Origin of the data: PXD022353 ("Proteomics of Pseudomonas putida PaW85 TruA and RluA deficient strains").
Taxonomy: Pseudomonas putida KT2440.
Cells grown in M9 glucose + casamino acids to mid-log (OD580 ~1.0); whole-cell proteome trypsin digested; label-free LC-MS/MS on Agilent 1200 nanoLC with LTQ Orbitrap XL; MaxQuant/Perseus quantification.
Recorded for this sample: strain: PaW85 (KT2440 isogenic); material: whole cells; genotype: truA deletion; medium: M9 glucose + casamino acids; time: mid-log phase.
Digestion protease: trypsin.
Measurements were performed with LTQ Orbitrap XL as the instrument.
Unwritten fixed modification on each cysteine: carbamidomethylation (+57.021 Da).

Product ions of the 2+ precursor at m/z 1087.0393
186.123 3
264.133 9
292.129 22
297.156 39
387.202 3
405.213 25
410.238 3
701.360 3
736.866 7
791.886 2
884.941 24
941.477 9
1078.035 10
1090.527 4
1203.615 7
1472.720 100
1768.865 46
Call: QYLPAQPGDIETTEGEVIGR (highly likely)
Modifications: none | Precursor mass error: -2.7 ppm | Matched intensity: 99% | Cleavages seen: 5 of 19 | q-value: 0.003 | From protein: tRNA-specific 2-thiouridylase MnmA (mnmA, Q88FR9) | Residues: 217-236 | Protein's organism: Pseudomonas putida | Precursor neutral mass: 2172.064 Da | Order not fixed by the main ion series: Q1-Y2, P4-Q6, P7-D9, E11-R20
Matched peaks: 1090.527 y_10; 1203.615 y_11; 1472.720 y_14; 736.866 y_14^2; 1768.865 y_17; 884.941 y_17^2; 941.477 y_18^2; 292.129 b_2; 405.213 b_3; 701.360 b_6; 791.886 y_15-H2O^2; 387.202 b_3-H2O; 264.133 a_2; 1078.035 parent-H2O^2; 297.156 internal PAQ; 410.238 internal LPAQ